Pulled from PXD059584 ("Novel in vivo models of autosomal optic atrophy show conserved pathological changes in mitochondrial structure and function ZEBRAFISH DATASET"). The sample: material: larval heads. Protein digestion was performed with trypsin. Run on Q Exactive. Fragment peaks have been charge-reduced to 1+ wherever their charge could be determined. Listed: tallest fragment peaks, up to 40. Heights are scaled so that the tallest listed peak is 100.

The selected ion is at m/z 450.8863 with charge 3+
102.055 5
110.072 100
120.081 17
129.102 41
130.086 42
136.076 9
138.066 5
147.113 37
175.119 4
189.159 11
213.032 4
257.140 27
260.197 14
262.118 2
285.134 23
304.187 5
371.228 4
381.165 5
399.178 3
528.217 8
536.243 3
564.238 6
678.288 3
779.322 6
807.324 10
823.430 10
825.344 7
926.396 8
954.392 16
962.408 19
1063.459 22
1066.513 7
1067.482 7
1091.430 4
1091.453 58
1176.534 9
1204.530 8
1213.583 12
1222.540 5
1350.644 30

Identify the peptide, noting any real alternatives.
HFNEYRDELK
How sure: 99%

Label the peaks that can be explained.
imm(E) = 102.055; imm(H) = 110.072; imm(F) = 120.081; y1-H2O = 129.102; y1-NH3 = 130.086; imm(Y) = 136.076; y1 = 147.113; a2 = 257.140; y2 = 260.197; internal FN = 262.118; b2 = 285.134; y3-H2O = 371.228; b3-H2O = 381.165; b3 = 399.178; b4 = 528.217; internal EYRD = 564.238; y6 = 823.430; b7 = 962.408; a8 = 1063.459; y8 = 1066.513; b8 = 1091.453; a9 = 1176.534; b9 = 1204.530; y9 = 1213.583; parent = 1350.644

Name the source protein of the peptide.
Apolipoprotein A-Ib (apoa1b, A0A0R4IKF0), residues 127 to 136.

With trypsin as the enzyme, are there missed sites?
Yes: after R6 (1 in all).

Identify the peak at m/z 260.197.
Assignment for m/z 260.197: y2, i.e. the last 2 residues (LK), charge 1+.